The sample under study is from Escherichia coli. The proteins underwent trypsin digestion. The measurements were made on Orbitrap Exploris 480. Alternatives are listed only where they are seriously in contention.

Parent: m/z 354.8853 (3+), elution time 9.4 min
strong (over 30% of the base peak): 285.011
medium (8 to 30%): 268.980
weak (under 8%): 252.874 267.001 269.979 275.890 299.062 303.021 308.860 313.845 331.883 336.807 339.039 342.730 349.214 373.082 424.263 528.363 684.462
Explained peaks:
528.36 y4
684.46 y6
342.73 y6++
424.26 y7++
349.21 precursor-NH3+++
Leading candidate: SKYGVKRPK, 90%
Mods: none
Chemical formula: C48H83N15O12
Cleavages seen: 3 of 8
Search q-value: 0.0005
Protein: Small ribosomal subunit protein uS12 (rpsL, P0A7S5)
Location: 115-123
Organism: Escherichia coli
Measured neutral mass: 1061.634 Da
Residues whose order the peaks leave open: S1-K2, G4-V5, K6-K9